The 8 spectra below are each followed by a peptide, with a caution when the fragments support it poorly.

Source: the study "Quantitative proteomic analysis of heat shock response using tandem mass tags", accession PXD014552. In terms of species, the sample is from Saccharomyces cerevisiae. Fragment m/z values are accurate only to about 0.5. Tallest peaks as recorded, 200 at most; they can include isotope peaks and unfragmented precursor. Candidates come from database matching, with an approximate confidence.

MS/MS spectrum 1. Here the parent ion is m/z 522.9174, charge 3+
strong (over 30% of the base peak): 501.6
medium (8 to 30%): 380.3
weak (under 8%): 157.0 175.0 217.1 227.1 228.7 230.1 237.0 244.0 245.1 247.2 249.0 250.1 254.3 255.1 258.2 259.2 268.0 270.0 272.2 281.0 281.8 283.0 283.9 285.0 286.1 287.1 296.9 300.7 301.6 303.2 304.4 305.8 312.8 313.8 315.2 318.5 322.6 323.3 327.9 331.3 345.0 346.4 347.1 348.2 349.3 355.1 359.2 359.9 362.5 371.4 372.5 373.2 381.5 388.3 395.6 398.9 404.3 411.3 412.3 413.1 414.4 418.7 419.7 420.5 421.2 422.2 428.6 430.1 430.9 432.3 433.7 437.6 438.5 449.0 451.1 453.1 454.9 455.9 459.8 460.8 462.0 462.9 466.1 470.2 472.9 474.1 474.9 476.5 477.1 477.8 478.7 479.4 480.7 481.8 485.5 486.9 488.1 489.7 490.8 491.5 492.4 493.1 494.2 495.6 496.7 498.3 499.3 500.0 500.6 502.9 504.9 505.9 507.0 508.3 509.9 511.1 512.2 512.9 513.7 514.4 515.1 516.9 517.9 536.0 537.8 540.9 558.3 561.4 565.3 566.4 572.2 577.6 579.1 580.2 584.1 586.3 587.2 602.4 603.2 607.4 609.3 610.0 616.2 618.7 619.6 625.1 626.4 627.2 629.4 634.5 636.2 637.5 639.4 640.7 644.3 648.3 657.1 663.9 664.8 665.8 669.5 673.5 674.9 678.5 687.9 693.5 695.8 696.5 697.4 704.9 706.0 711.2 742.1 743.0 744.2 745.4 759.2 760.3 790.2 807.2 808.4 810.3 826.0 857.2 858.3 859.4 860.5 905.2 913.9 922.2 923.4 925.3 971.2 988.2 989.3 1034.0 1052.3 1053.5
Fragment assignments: no ion series assigned
Possible sequences: no reliable match
Neutral mass: 1565.730 Da

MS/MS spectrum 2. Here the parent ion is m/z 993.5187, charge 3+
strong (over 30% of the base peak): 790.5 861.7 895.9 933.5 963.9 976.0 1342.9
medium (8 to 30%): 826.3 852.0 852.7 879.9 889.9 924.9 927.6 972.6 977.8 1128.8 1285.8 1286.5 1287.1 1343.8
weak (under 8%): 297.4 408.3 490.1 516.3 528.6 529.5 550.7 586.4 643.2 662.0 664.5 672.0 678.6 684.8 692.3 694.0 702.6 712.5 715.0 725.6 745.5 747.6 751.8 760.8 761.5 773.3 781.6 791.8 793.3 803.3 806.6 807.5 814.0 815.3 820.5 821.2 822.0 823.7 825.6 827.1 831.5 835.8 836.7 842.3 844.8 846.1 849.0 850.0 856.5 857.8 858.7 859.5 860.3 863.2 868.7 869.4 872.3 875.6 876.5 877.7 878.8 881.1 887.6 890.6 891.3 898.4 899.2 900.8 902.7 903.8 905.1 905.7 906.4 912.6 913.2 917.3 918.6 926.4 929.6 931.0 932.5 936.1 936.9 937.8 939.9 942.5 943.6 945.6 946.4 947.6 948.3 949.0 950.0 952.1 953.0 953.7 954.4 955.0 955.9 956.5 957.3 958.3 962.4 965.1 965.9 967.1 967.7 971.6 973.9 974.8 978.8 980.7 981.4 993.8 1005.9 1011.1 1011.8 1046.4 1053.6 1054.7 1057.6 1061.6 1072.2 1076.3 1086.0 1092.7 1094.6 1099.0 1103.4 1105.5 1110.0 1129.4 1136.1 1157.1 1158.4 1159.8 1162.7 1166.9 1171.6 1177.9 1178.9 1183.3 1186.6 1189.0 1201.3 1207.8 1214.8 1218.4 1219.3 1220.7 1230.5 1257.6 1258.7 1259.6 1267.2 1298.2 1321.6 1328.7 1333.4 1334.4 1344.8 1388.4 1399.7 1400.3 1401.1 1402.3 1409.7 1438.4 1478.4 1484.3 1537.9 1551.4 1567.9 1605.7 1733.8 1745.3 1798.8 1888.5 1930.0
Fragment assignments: no ion series assigned
Possible sequences: unidentified
Neutral mass: 2977.534 Da

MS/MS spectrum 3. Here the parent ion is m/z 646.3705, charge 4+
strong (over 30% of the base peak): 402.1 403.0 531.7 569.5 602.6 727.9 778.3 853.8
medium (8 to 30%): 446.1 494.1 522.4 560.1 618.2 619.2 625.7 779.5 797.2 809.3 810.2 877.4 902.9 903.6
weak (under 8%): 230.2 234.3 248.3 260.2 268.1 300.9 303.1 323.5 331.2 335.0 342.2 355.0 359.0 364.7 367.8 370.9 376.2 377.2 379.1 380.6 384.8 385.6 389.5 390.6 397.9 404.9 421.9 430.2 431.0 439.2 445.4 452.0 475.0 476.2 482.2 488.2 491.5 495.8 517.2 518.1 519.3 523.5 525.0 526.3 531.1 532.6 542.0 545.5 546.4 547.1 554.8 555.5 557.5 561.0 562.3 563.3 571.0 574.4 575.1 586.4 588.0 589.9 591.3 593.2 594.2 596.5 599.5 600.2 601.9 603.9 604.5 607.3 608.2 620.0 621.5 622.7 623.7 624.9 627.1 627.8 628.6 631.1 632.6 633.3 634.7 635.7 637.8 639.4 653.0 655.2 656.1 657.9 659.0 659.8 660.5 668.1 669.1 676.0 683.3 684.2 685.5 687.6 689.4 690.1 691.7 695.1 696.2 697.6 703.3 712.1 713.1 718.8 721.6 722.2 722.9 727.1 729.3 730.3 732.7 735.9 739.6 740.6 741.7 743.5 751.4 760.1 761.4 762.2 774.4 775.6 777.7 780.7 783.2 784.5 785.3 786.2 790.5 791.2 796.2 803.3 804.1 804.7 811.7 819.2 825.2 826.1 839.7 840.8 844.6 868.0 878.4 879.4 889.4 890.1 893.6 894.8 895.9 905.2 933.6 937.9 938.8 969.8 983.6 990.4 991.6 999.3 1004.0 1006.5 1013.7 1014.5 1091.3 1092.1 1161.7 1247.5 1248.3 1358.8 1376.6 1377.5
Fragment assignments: y3+ (303.1), y4+ (402.1), y5+ (517.2), y6+ (618.2), y7+ (778.3), y8+ (877.4), y9+ (990.4), b4++ (603.9), b7++ (740.6), b8++ (797.2), b8+++ (531.7), b9++ (853.8), b9+++ (569.5), b10++ (902.9), b10+++ (602.6), b13+++ (727.9), y5+ M+1 (518.1), y7+ M+1 (779.5), y8+ M+1 (878.4), y9+ M+1 (991.6)
Possible sequences:
1) [+229.1629]-FK[+229.1629]K[+229.1629]DESGILVC[+57.0215]TDVGAR [99%]
Precursor mass error: +0.9 ppm | Cleavages seen: 9 of 16 | Species: Saccharomyces cerevisiae | Neutral mass: 2581.453 Da | Residues the ladder does not order: F1-D4, E5-G7, G15-R17

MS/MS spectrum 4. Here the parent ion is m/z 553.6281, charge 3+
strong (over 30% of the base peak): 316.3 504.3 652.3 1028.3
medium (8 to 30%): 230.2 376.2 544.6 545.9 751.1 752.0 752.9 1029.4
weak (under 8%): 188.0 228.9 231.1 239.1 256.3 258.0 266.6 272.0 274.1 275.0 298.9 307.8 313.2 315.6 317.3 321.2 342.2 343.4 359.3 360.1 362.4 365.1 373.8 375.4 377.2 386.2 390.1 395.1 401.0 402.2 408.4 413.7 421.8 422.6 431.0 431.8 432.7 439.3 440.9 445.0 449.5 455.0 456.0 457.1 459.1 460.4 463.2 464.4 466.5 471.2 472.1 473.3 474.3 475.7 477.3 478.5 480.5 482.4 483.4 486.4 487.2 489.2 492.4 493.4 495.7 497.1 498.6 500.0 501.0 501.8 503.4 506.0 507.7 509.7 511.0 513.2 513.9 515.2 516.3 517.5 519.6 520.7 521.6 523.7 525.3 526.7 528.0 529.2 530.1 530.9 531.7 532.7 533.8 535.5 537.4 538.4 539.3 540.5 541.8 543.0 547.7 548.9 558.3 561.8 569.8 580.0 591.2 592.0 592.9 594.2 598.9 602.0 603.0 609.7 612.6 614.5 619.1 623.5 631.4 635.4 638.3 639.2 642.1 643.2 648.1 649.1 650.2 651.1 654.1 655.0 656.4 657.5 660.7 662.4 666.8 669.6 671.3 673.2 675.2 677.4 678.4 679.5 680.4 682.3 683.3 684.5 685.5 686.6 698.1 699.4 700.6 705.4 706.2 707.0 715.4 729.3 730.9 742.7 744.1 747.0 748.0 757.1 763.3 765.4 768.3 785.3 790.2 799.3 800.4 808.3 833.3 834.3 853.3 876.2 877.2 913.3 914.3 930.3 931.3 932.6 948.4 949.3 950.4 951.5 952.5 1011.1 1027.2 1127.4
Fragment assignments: y1+ (376.2), y3++ (316.3), y6++ (504.3), y8++ (635.4), b1+ (390.1), b2+ (537.4), b3+ (652.3), b4+ (799.3), b6+ (1028.3), y1+ M+1 (377.2), b4+ M+1 (800.4), b6+ M+1 (1029.4)
Possible sequences:
1) [+229.1629]-C[+57.0215]FDFNDVRK[+229.1629] [99%]
Precursor mass error: -1.6 ppm | Cleavages seen: 6 of 8 | Species: Saccharomyces cerevisiae | Neutral mass: 1657.862 Da | Residues the ladder does not order: N5-D6, V7-R8

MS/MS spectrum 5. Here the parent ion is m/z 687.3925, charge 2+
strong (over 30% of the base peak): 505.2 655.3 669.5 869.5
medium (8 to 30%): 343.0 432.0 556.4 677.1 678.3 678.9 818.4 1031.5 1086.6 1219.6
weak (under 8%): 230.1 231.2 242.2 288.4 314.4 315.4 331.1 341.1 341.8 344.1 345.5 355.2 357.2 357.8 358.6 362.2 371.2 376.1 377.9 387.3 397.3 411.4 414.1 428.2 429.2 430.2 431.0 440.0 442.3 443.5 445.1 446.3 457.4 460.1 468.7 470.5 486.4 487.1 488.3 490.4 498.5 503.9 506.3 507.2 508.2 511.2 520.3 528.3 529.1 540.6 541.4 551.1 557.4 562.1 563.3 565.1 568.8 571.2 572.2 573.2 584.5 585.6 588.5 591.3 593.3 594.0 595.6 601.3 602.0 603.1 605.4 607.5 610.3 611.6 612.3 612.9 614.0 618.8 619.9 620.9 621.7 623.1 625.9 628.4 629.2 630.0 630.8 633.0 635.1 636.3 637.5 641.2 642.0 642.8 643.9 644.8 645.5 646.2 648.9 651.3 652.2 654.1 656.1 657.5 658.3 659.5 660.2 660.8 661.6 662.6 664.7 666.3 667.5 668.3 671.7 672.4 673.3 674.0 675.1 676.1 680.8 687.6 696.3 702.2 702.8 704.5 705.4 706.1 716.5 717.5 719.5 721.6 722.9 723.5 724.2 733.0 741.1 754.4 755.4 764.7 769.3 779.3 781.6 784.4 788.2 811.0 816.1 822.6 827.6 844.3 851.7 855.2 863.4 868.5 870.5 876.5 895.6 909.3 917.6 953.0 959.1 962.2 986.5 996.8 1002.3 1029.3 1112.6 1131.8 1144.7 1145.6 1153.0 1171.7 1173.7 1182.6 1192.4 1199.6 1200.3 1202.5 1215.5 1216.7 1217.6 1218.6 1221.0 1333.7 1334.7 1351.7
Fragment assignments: y4+ (505.2), y7+ (818.4), y8+ (917.6), y9+ (1031.5), b1+ (343.0), b2+ (457.4), b3+ (556.4), b4+ (655.3), b5+ (754.4), b6+ (869.5), b8+ (1086.6), b9+ (1199.6), y4-NH3+ (488.3), a2+ (429.2), a3+ (528.3), precursor-H2O++ (678.3), y4+ M+1 (506.3), b5+ M+1 (755.4), b6+ M+1 (870.5)
Possible sequences:
1) [+229.1629]-LNVVVDC[+57.0215]GLR [99%]
Precursor mass error: +0.4 ppm | Cleavages seen: 8 of 9 | Species: Saccharomyces cerevisiae | Neutral mass: 1372.770 Da | Residues the ladder does not order: C7-G8

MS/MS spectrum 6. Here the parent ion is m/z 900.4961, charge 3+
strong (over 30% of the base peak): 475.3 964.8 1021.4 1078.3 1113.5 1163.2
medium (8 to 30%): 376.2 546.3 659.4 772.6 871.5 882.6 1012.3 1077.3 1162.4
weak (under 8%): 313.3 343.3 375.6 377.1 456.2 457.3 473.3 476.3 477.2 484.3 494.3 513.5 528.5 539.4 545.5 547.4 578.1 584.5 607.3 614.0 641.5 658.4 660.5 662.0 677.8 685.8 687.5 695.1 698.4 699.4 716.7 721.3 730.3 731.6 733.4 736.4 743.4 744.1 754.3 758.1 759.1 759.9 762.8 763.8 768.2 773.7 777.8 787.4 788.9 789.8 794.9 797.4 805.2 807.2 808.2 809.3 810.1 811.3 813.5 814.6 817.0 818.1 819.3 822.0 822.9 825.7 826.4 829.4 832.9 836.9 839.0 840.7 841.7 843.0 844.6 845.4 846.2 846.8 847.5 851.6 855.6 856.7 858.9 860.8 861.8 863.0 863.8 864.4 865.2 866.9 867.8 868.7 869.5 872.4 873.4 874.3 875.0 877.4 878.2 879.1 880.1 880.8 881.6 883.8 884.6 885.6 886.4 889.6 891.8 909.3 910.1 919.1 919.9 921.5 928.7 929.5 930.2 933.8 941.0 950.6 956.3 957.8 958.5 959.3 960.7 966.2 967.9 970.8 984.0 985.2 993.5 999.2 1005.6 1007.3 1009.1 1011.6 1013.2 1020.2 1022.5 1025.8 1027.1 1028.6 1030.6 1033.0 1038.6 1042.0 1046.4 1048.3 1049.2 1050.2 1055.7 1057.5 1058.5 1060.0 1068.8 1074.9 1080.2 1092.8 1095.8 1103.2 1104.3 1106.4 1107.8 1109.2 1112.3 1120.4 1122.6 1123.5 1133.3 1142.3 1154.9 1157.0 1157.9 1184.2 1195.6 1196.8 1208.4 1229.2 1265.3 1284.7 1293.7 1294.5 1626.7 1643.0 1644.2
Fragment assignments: y1+ (376.2), y2+ (475.3), y3+ (546.3), y4+ (659.4), y7+ (958.5), b2+ (456.2), b9+ (1195.6), b13++ (822.0), b14++ (871.5), b16++ (964.8), b17++ (1021.4), b18++ (1077.3), b19++ (1113.5), b20++ (1162.4), y4-H2O+ (641.5), b8-H2O+ (1030.6), y5+ or b12++ (772.6), b17-H2O++ or b17-NH3++ (1012.3), y1+ M+1 (377.1), y2+ M+1 (476.3), y3+ M+1 (547.4), y4+ M+1 (660.5), y7+ M+1 (959.3), b9+ M+1 (1196.8)
Possible sequences:
1) [+229.1629]-IIGADSDFFSNM[+15.9949]VVDALLAVK[+229.1629] [99%]
Precursor mass error: +0.3 ppm | Cleavages seen: 9 of 20 | Species: Saccharomyces cerevisiae | Neutral mass: 2698.466 Da | Residues the ladder does not order: I1-I2, G3-F9, S10-V13, D15-A16

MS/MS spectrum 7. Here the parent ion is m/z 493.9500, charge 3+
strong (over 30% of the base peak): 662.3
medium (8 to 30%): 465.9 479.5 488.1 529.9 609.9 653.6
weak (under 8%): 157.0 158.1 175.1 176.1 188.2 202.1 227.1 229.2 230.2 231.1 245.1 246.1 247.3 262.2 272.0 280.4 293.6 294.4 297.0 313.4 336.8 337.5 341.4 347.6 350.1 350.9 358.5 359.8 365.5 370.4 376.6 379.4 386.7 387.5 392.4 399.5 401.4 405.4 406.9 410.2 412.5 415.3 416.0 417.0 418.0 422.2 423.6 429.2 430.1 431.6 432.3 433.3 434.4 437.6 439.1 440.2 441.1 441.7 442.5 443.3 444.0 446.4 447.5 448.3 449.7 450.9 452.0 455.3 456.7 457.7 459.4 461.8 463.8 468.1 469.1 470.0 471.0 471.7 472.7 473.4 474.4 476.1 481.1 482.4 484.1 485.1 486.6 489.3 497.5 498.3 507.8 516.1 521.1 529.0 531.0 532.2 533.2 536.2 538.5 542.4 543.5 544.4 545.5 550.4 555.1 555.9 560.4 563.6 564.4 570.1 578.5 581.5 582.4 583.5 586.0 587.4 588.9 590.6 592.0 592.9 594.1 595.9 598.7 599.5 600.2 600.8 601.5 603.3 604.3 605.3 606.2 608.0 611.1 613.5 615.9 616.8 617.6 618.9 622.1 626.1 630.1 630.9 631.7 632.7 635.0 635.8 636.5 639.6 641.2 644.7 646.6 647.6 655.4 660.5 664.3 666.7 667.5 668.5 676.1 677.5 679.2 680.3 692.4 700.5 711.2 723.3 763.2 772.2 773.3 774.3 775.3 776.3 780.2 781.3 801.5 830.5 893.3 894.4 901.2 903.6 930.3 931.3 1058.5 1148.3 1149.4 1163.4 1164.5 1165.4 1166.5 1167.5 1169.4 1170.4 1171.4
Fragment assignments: y5+ (679.2), y6+ (780.2), y7+ (893.3), b1+ (587.4), b1++ (294.4), b2++ (350.9), b3++ (401.4), b4++ (465.9), b5++ (529.9), b6++ (609.9), b7++ (653.6), y5-NH3+ (662.3), precursor-H2O+++ (488.1), y5+ M+1 (680.3), y6+ M+1 (781.3), y7+ M+1 (894.4)
Possible sequences:
1) [+229.1629]-K[+229.1629]LTEQC[+57.0215]SR [99%]
Precursor mass error: +0.1 ppm | Cleavages seen: 7 of 7 | Species: Saccharomyces cerevisiae | Neutral mass: 1478.828 Da | Residues the ladder does not order: none

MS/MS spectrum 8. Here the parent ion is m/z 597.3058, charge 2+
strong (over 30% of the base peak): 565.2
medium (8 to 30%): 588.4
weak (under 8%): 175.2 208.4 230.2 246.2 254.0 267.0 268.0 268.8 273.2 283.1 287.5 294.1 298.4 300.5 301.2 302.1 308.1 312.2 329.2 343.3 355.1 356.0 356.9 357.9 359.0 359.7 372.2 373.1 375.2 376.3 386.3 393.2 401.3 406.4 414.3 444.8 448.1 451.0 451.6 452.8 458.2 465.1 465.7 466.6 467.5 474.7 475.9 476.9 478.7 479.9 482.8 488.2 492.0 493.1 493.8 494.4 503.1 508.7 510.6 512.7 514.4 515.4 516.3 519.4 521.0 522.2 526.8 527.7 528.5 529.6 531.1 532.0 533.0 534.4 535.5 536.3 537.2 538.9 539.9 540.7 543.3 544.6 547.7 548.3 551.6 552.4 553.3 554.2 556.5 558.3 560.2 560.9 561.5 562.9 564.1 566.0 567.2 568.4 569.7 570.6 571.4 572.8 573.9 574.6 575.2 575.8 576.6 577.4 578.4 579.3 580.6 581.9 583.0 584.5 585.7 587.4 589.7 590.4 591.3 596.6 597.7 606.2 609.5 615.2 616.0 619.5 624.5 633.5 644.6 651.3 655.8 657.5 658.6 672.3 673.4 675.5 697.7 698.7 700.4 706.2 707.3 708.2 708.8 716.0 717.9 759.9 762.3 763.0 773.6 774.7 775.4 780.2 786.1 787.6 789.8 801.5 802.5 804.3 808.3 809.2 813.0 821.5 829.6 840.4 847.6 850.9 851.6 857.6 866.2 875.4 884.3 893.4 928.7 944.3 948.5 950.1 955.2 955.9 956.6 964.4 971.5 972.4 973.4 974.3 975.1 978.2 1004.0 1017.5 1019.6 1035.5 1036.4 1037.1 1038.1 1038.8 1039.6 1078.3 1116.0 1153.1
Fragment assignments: no ion series assigned
Possible sequences: not identified
Neutral mass: 1192.597 Da